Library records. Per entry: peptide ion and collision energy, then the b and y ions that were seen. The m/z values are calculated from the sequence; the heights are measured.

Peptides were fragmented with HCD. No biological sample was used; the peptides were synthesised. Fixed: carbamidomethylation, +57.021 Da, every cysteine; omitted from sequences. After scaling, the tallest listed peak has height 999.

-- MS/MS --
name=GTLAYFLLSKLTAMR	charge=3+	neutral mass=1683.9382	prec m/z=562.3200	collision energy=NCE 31
# ProductMz|abundance|ion
159.076|157|b2
175.119|117|y1
272.160|83|b3
306.159|22|y2
343.198|71|b4
360.215|32|y6(2+)
377.197|77|y3
403.731|70|y7(2+)
460.273|118|y8(2+)
478.244|199|y4
506.261|21|b5
516.815|232|y9(2+)
590.350|403|y10(2+)
591.328|281|y5
671.881|875|y11(2+)
707.400|999|y12(2+)
719.423|114|y6
763.942|364|y13(2+)
806.455|334|y7
919.539|220|y8
1032.623|95|y9
1179.692|34|y10
1342.755|7|y11

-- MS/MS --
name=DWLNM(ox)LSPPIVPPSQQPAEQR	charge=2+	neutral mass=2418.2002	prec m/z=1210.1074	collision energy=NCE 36
# ProductMz|abundance|ion
175.119|42|y1
302.114|87|b2
303.178|53|y2
569.286|36|y10(2+)
600.310|67|y5
676.276|36|b5
1137.565|999|y10
1236.633|157|y11
1446.770|52|y13
1543.823|401|y14
1630.855|47|y15

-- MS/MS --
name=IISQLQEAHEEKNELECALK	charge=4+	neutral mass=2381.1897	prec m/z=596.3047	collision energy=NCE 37
# ProductMz|abundance|ion
147.113|846|y1
227.175|999|b2
260.197|601|y2
314.207|66|b3
331.234|412|y3
491.265|820|y4
500.577|65|y12(3+)
524.256|99|y13(3+)
552.790|115|y9(2+)
617.311|79|y10(2+)
620.307|518|y5
647.651|49|y16(3+)
681.832|71|y11(2+)
684.662|244|b17(3+)
708.341|211|b18(3+)
719.348|57|y18(3+)
733.391|528|y6
750.362|582|y12(2+)
785.880|467|y13(2+)
850.401|519|y14(2+)
862.434|409|y7
914.431|470|y15(2+)
970.973|879|y16(2+)
976.477|418|y8
1026.489|113|b17(2+)
1078.518|187|y18(2+)
1104.572|233|y9
1233.614|275|y10
1362.657|300|y11
1499.716|100|y12
1570.753|58|y13

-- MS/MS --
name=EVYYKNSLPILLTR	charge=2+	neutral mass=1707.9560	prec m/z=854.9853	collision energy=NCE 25
# ProductMz|abundance|ion
175.119|68|y1
229.118|191|b2
276.167|100|y2
389.251|111|y3
392.182|425|b3
502.335|74|y4
555.245|145|b4
577.866|238|y10(2+)
615.419|15|y5
659.398|325|y11(2+)
683.340|59|b5
712.472|732|y6
740.930|609|y12(2+)
790.464|125|y13(2+)
797.383|119|b6
825.556|207|y7
884.415|79|b7
912.588|378|y8
997.499|139|b8
1026.631|999|y9
1154.726|402|y10
1207.636|12|b10
1317.789|151|y11
1320.720|12|b11
1480.852|44|y12
1534.852|10|b13

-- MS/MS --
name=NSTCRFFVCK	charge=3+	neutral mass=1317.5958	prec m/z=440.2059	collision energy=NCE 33
# ProductMz|abundance|ion
147.113|611|y1
202.082|62|b2
307.143|999|y2
406.212|483|y3
428.729|134|y6(2+)
508.744|338|y7(2+)
553.280|215|y4
559.268|184|y8(2+)
602.784|179|y9(2+)
700.349|70|y5
856.450|31|y6
1016.480|35|y7

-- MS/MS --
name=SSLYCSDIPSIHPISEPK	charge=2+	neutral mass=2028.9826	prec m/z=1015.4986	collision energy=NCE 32
# ProductMz|abundance|ion
147.113|86|y1
244.166|213|y2
288.155|217|b3
451.219|100|b4
460.240|60|y4
573.324|43|y5
611.249|115|b5
670.377|543|y6
790.393|45|y14(2+)
807.436|168|y7
813.308|130|b7
1104.605|999|y10
1217.689|161|y11
1332.716|58|y12
1360.620|74|b12
1419.748|150|y13
1579.778|118|y14
1742.842|56|y15

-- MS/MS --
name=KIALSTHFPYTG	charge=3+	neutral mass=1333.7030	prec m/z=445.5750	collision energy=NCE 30
# ProductMz|abundance|ion
177.087|809|y2
242.186|222|b2
376.227|869|b7(2+)
449.761|999|b8(2+)
498.287|666|b9(2+)
579.819|213|b10(2+)
614.387|163|b6
751.446|430|b7
898.515|513|b8

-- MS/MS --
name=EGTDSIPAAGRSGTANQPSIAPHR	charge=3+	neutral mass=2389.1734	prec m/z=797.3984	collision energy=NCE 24
# ProductMz|abundance|ion
175.119|10|y1
288.119|8|b3
389.222|17|y7(2+)
403.146|21|b4
409.231|15|y3
480.268|11|y4
490.178|23|b5
603.262|55|b6
680.384|8|y6
771.352|10|b8
774.903|36|y15(2+)
777.437|94|y7
807.379|22|b17(2+)
810.422|14|y16(2+)
842.389|8|b9
845.940|21|y17(2+)
855.906|10|b18(2+)
894.467|999|y18(2+)
905.495|5|y8
951.009|38|y19(2+)
994.525|43|y20(2+)
1052.038|23|y21(2+)
1102.562|5|y22(2+)
1199.565|7|b13

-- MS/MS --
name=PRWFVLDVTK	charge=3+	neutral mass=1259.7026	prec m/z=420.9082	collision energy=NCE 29
# ProductMz|abundance|ion
147.113|157|y1
220.624|22|b3(2+)
248.160|545|y2
254.161|215|b2
288.174|23|y5(2+)
294.158|94|b4(2+)
343.692|29|b5(2+)
347.229|255|y3
440.240|147|b3
457.748|21|b7(2+)
462.256|565|y4
575.340|603|y5
582.332|31|y9(2+)
587.309|999|b4
674.408|106|y6
686.377|458|b5
799.461|19|b6
821.477|5|y7
914.488|72|b7

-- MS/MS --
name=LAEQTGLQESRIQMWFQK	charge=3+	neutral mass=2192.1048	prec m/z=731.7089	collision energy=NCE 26
# ProductMz|abundance|ion
147.113|172|y1
185.128|466|b2
275.171|61|y2
314.171|205|b3
422.240|83|y3
442.230|85|b4
543.277|64|b5
600.299|45|b6
608.319|49|y4
612.321|215|y9(2+)
676.843|204|y10(2+)
713.383|65|b7
740.872|374|y11(2+)
793.404|41|b14(2+)
797.414|178|y12(2+)
825.925|955|y13(2+)
876.448|980|y14(2+)
886.443|47|b15(2+)
940.478|672|y15(2+)
980.502|46|y7
1004.999|999|y16(2+)
1040.518|575|y17(2+)

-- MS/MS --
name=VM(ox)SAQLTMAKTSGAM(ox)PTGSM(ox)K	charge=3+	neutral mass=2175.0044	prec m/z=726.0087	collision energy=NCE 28
# ProductMz|abundance|ion
147.113|92|y1
247.111|301|b2
334.143|120|b3
405.180|118|b4
438.202|109|y4
636.302|339|y6
649.808|88|y13(2+)
715.328|194|y14(2+)
765.852|321|y15(2+)
822.394|325|y16(2+)
878.411|115|b8
886.423|243|y17(2+)
965.458|999|y19(2+)
998.428|253|y10
1038.975|156|y20(2+)
1099.476|148|y11

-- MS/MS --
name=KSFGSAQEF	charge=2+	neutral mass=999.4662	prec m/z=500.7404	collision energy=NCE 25
# ProductMz|abundance|ion
166.086|999|y1
216.134|57|b2
289.650|18|b6(2+)
295.129|153|y2
353.680|105|b7(2+)
363.203|69|b3
418.201|157|b8(2+)
420.224|42|b4
423.187|38|y3
494.225|23|y4
507.256|130|b5
578.293|277|b6
581.257|5|y5
638.278|16|y6
706.352|593|b7
785.346|22|y7
835.394|670|b8
872.378|3|y8

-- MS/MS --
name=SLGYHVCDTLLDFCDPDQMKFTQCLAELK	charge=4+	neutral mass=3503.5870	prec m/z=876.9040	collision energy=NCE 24
# ProductMz|abundance|ion
147.113|207|y1
201.123|206|b2
260.197|187|y2
413.225|83|y10(3+)
517.224|206|b9(2+)
570.285|128|y14(3+)
573.766|257|b10(2+)
657.336|97|b6
687.822|279|b12(2+)
733.391|70|y6
854.923|999|y14(2+)
912.437|351|y15(2+)
992.452|676|y16(2+)
1033.441|388|b9
1065.986|561|y17(2+)
1109.566|172|y9
1123.500|954|y18(2+)
1146.525|552|b10
1180.042|315|y19(2+)
1374.636|178|b12